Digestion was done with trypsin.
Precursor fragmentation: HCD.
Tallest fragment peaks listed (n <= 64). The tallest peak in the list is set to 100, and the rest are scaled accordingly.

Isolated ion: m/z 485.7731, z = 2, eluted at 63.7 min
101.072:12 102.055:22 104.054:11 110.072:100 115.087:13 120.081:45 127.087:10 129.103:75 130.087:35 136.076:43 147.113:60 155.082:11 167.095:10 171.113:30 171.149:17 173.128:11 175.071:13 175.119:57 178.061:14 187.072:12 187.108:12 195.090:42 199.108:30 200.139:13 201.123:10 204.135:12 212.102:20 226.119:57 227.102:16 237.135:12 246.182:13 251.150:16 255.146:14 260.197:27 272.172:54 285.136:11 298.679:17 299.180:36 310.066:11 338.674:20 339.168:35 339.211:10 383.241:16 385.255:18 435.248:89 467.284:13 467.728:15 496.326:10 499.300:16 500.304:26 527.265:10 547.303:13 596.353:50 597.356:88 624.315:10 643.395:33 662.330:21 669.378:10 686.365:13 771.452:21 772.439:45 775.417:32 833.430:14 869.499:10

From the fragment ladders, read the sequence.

Precursor m/z 485.7731 at 2+ works out to 969.532 Da neutral mass.

y ladder, read from the C-terminal end, beginning with water plus a proton (19.018):
y1 147.113: +128.095 = K
y2 246.182: +99.069 = V
y3 383.241: +137.059 = H
y4 496.326: +113.085 = L/I
y5 643.395: +147.069 = F
y6 772.439: +129.044 = E
MH+ - last y ion: 198.10 = perhaps P + T (order unknown)

From these steps alone: [198.10]EFLHVK. Leu and Ile weigh the same, so both are written L.

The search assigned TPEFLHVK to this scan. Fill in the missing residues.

TP weighs 198.100, for the gap of 198.10.
Total: 969.528 Da calculated, 969.532 Da from the precursor.

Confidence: 99%
Fragment ions: [(110.07, "imm H"), (435.25, "y7++"), (129.10, "y1-H2O"), (147.11, "y1"), (772.44, "y6"), (120.08, "imm F"), (130.09, "y1-NH3"), (643.40, "y5"), (199.11, "b2"), (171.11, "a2"), (102.06, "imm E"), (383.24, "y3"), (246.18, "y2"), (624.32, "PEFLH internal"), (496.33, "y4"), (527.27, "EFLH internal")]